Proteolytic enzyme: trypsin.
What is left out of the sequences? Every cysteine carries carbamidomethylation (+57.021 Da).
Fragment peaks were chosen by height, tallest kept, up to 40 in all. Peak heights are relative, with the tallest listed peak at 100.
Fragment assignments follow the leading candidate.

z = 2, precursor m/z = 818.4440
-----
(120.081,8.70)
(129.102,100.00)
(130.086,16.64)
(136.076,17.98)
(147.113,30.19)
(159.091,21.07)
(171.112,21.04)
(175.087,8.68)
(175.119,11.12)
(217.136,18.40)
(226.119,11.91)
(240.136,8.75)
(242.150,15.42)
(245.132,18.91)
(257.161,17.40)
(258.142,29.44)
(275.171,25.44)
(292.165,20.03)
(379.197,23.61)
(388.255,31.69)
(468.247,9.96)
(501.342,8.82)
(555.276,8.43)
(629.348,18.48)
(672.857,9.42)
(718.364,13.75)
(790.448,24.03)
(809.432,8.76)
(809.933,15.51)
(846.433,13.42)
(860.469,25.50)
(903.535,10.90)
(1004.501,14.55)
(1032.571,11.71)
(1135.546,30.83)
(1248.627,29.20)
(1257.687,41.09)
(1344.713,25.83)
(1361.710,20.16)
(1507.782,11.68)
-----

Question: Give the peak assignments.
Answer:
- 129.10: y1-H2O+
- 130.09: y1-NH3+
- 136.08: imm Y
- 147.11: y1+
- 217.14: internal MI-CO
- 226.12: internal PQ
- 242.15: internal LQ
- 245.13: internal MI
- 257.16: y2-H2O+
- 258.14: y2-NH3+
- 275.17: y2+
- 292.17: b2+
- 379.20: b3+
- 388.26: y3+
- 468.25: internal PQEI
- 501.34: y4+
- 555.28: internal PQEIS
- 629.35: y11++
- 672.86: y12++
- 790.45: y7+
- 809.43: prec-H2O++
- 809.93: prec-NH3++
- 846.43: b7+
- 903.54: y8+
- 1004.50: b9+
- 1032.57: y9+
- 1135.55: b10+
- 1248.63: b11+
- 1257.69: y11+
- 1344.71: y12+
- 1361.71: b12+
- 1507.78: y13+

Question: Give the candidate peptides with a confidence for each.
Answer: KYSPQEISAMILQK
Estimated probability: 99%

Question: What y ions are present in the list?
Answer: y1, y2, y3, y4, y7, y8, y9, y11, y12 and y13.

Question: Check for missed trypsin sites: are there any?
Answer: 1 missed: after K1.

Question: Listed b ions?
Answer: b2, b3, b7, b9, b10, b11 and b12.

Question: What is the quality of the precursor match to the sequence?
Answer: The calculated m/z comes out at 818.4424, for an error of +2.0 ppm.